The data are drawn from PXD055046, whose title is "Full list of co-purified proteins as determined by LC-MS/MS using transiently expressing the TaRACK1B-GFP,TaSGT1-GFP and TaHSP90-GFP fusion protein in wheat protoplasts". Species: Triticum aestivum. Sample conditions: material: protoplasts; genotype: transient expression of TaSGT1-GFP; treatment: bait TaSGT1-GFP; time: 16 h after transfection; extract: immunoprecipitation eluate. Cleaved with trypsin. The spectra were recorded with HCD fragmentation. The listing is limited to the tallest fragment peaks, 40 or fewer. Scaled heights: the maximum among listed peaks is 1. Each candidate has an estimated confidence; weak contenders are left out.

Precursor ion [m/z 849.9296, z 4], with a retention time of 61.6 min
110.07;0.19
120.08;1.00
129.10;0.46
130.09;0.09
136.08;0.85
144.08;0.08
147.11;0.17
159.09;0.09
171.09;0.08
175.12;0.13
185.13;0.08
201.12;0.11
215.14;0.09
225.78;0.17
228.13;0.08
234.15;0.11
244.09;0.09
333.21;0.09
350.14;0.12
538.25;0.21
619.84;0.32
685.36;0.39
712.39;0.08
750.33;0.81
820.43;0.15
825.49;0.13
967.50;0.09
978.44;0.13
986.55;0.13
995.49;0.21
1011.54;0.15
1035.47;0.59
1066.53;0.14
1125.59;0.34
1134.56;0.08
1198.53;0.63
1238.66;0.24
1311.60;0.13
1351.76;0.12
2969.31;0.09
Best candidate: RLAESQYFAGDEFTLADLVHM[+15.9949]PNTDLLVSK - 0.90
Elemental formula: C151H234N38O49S; Precursor mass error: +5.5 ppm; Intensity explained: 46%; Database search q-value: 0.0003
Annotated peaks: imm H 110.07 | imm F 120.08 | y1-H2O 129.10 | y1-NH3 130.09 | imm Y 136.08 | y1 147.11 | y4-NH3²⁺ 215.14 | y2 234.15 | internal AGD 244.09 | y3 333.21 | b6 685.36 | a8 967.50 | y9 986.55 | b8 995.49 | b9 1066.53 | b23²⁺ 1311.60